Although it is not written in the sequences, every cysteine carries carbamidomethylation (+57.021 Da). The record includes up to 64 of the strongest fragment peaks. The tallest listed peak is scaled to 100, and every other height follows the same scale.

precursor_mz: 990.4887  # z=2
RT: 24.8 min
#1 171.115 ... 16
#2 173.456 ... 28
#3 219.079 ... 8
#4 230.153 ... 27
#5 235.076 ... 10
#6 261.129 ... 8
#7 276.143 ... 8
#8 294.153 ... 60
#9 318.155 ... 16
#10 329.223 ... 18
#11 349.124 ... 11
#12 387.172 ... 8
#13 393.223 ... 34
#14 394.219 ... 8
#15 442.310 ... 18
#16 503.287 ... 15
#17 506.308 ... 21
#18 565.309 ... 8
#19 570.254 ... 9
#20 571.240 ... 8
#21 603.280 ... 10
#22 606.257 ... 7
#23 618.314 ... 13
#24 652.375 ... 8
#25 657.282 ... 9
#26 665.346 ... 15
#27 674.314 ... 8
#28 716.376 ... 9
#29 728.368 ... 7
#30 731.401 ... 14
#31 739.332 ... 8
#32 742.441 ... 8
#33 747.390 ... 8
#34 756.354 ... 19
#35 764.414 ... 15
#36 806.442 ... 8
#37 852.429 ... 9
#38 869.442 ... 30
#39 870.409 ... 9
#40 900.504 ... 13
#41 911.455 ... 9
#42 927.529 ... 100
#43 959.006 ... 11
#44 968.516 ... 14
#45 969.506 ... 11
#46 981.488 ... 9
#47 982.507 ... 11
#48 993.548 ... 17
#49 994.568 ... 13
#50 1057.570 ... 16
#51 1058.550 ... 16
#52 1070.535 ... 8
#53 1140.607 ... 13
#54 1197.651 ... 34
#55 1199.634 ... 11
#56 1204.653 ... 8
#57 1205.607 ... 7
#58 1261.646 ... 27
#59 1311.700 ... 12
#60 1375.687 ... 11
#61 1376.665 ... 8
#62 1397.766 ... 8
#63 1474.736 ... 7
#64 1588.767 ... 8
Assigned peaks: 294.153 [y2]; 393.223 [y3]; 506.308 [y4]; 806.442 [y7]; 1057.570 [y10]; 1261.646 [y12]; 731.401 [y14^2+]; 171.115 [b2]; 318.155 [b3]; 606.257 [b6]; 230.153 [y2-CH4SO]; 276.143 [y2-H2O]; 329.223 [y3-CH4SO]; 442.310 [y4-CH4SO]; 982.507 [y9-H2O]; 1197.651 [y12-CH4SO]; 1397.766 [y14-CH4SO]; 387.172 [b4-H2O]; 981.488 [p-H2O^2+]
Top candidate: VAM[Oxidation]SNSLGFGGHNSVIVM[Oxidation]K
Confidence: 90%
Monoisotopic mass: 1978.9605 Da | Cleavages seen: 10 of 18 | Species: Fusobacterium nucleatum | Order taken from the database: V1-A2, S4-N5, G8-F9, G10-H12, N13-V15, M18-K19

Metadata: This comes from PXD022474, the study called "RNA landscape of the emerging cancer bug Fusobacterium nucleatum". Sample origin: Fusobacterium nucleatum subsp. nucleatum ATCC 23726. The sample: strain: ATCC 23726. Protease: trypsin. Precursors were fragmented using HCD; instrument: Orbitrap Fusion.